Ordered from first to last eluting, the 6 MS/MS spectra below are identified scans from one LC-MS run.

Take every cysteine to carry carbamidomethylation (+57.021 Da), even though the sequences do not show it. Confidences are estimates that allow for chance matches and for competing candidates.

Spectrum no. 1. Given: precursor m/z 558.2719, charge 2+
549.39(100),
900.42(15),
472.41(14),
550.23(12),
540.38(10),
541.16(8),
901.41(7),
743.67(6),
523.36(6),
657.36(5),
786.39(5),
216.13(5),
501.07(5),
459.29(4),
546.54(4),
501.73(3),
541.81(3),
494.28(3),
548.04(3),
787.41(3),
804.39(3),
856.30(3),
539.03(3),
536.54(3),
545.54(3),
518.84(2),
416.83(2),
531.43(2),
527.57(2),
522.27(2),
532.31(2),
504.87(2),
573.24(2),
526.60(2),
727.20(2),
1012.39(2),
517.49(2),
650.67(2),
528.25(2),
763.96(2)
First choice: NTNEYYALK, probability 0.99
Calculated monoisotopic mass: 1114.5295 Da | Intensity explained: 56% | Observed mass: 1114.529 Da | Stretches of unproven order: N1-T2, Y6-A7, L8-K9
Peaks accounted for:
549.39  prec-H2O 2+
900.42  y7
901.41  y7 M+1
657.36  y5
786.39  y6
216.13  b2
459.29  b4
494.28  y4
787.41  y6 M+1
856.30  b7

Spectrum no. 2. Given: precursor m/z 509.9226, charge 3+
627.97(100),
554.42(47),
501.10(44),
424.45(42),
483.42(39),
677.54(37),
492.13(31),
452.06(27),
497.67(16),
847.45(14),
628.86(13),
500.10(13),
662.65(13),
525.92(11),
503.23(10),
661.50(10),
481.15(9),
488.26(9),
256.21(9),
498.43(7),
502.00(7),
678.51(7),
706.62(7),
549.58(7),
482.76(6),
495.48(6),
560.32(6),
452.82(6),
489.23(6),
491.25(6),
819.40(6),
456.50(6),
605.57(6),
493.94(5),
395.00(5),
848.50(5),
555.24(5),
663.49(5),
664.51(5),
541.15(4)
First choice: SSVFGFDDKDRVR, probability 0.99
Calculated monoisotopic mass: 1526.7478 Da | Intensity explained: 47% | Observed mass: 1526.746 Da | Stretches of unproven order: S2-F4, F6-D7, D8-K9, D10-R13
Peaks accounted for:
627.97  y10 2+ or b11 2+
554.42  y9 2+
483.42  b9-H2O 2+
677.54  y11 2+ or b12 2+
492.13  b9 2+
525.92  y8 2+
481.15  y12 3+
256.21  y2-H2O or b3-H2O
395.00  y6 2+

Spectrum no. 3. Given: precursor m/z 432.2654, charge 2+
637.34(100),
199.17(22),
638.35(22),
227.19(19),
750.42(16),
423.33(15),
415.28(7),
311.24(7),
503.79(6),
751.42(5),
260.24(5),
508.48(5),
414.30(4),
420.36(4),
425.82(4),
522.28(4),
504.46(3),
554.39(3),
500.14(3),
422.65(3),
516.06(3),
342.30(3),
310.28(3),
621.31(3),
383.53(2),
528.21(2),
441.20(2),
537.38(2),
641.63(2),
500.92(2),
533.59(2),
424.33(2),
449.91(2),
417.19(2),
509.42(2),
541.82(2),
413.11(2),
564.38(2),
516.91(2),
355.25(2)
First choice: ILDVLYK, probability 0.98
Calculated monoisotopic mass: 862.5164 Da | Intensity explained: 66% | Observed mass: 862.516 Da | Stretches of unproven order: Y6-K7
Peaks accounted for:
637.34  y5
199.17  a2
638.35  y5 M+1
227.19  b2
750.42  y6
751.42  y6 M+1
522.28  y4
554.39  b5
342.30  b3
310.28  y2
441.20  b4

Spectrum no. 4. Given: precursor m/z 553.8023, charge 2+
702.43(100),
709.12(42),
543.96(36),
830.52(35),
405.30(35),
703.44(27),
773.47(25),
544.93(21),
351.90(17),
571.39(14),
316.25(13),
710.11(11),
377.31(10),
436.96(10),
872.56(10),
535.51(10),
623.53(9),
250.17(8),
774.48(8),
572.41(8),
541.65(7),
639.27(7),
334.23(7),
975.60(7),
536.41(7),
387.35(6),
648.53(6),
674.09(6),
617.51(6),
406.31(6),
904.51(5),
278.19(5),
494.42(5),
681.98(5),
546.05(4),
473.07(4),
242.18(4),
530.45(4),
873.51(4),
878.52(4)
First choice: FSVAPPGLYR, probability 0.90
Calculated monoisotopic mass: 1105.5920 Da | Intensity explained: 52% | Observed mass: 1105.590 Da | Stretches of unproven order: F1-S2, P5-R10
Peaks accounted for:
702.43  y6
405.30  b4
703.44  y6 M+1
773.47  y7
351.90  y6 2+
571.39  a6
316.25  b3-H2O
377.31  a4
436.96  y8 2+
872.56  y8
774.48  y7 M+1
334.23  b3
406.31  b4 M+1
904.51  a9
873.51  y8 M+1

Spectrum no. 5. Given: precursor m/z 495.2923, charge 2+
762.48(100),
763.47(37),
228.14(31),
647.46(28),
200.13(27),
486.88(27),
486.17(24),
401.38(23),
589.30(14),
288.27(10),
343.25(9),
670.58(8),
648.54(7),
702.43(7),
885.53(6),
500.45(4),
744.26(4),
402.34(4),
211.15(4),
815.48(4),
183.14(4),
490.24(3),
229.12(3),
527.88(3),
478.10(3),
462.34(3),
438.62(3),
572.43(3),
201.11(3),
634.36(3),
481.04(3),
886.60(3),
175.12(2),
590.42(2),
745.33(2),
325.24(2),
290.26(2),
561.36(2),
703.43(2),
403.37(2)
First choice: NLDFVIIR, probability 0.99
Calculated monoisotopic mass: 988.5706 Da | Intensity explained: 82% | Observed mass: 988.570 Da | Stretches of unproven order: N1-L2
Peaks accounted for:
762.48  y6
763.47  y6 M+1
228.14  b2
647.46  y5
200.13  a2
486.17  prec-H2O 2+
401.38  y3
589.30  b5
288.27  y2
343.25  b3
648.54  y5 M+1
702.43  b6
500.45  y4
402.34  y3 M+1
211.15  b2-NH3
815.48  b7
490.24  b4
462.34  a4
572.43  b5-NH3
175.12  y1
590.42  b5 M+1
325.24  b3-H2O
561.36  a5
703.43  b6 M+1

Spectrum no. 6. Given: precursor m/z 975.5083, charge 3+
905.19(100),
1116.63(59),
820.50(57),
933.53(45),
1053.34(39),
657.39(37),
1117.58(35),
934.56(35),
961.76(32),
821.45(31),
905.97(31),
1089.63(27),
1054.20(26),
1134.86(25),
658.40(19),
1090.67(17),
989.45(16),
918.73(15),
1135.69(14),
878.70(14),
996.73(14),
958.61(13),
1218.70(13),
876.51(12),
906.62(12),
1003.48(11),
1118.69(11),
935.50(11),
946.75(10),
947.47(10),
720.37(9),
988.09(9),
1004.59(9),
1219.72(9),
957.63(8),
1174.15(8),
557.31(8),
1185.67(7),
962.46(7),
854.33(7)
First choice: KLEDAPYSVIPYGCIEGVIYPAGATLK, probability 0.90
Calculated monoisotopic mass: 2923.5041 Da | Intensity explained: 73% | Observed mass: 2923.503 Da | Stretches of unproven order: K1-A5, P6-V9, P11-I15, G17-V18, P21-K27
Peaks accounted for:
905.19  y17 2+
1116.63  b10
820.50  y8
933.53  y9
1053.34  b19 2+
657.39  y7
1117.58  b10 M+1
961.76  y18 2+
821.45  y8 M+1
1089.63  y11
1134.86  b20 2+
658.40  y7 M+1
1090.67  y11 M+1
918.73  b16 2+
996.73  b18 2+
1218.70  y12
876.51  a8
1003.48  b9
1004.59  b9 M+1
1219.72  y12 M+1
1174.15  b21-H2O 2+
557.31  b5
1185.67  a11
854.33  b15 2+

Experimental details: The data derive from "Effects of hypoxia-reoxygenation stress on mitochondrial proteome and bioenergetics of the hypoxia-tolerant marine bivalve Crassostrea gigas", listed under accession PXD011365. Sample species: Magallana gigas. Conditions of this sample: material: gill mitochondria; extract: phosphoprotein-enriched mitochondrial proteins. The protease here was trypsin. The method of fragmentation was CID. Expect fragment mass errors of up to 0.5 m/z.